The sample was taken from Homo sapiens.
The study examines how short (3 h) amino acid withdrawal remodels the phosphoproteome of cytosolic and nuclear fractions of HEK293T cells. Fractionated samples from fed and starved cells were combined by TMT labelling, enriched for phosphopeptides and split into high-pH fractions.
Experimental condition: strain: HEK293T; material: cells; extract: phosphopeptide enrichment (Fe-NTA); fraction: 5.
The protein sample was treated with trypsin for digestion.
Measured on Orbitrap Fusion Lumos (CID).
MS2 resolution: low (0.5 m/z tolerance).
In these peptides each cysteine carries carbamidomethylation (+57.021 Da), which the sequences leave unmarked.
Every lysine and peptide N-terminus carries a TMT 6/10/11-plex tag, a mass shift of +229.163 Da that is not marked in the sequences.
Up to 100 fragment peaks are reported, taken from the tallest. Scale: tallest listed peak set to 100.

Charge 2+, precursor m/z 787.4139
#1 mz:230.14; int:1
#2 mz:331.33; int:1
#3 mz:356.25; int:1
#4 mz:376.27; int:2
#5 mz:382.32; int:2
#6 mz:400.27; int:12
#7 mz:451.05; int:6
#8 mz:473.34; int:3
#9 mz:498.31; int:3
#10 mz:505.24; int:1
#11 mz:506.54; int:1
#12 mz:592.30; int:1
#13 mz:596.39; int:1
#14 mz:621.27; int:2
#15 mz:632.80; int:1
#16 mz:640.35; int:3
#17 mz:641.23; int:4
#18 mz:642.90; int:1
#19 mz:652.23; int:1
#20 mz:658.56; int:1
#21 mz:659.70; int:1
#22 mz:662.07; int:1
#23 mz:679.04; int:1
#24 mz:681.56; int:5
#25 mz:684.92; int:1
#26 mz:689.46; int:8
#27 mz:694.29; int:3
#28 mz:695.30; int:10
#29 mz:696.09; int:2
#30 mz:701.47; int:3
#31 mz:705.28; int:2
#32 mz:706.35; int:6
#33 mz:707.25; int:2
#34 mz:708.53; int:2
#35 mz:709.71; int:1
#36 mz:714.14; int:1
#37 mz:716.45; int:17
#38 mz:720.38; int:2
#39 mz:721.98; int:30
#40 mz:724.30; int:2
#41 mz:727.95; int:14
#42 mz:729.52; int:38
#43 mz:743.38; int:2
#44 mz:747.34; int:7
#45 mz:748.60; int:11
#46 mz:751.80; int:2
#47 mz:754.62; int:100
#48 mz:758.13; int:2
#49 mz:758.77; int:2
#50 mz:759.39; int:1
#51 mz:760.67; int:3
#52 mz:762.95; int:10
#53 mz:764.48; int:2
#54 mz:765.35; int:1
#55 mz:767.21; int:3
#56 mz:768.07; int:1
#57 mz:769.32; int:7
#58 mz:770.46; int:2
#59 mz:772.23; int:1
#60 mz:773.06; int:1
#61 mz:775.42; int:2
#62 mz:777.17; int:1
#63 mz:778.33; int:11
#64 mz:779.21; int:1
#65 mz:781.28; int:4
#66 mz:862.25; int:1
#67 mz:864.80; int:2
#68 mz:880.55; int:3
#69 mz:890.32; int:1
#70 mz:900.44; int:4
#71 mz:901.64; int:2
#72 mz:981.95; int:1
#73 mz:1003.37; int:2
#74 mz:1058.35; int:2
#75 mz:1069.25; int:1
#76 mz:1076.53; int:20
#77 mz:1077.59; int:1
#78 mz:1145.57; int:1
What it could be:
1) TS[+79.9663]PVVSGSSSK (98%)
PTMs: phosphorylation on S2; Explained intensity: 17%; Bond coverage: 3 of 10; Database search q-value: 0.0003; Precursor neutral mass: 1572.813 Da; Order taken from the database: T1-S2, P3-V5, S6-S10
Assigned peaks:
376.27: y1
400.27: b2-H3PO4
498.31: b2
596.39: b4-H3PO4
695.30: b5-H3PO4
764.48: y6-NH3
765.35: y6-NH3+i
778.33: precursor-H2O(2+)
781.28: y6
1076.53: y9
1077.59: y9+i
1145.57: y10-H3PO4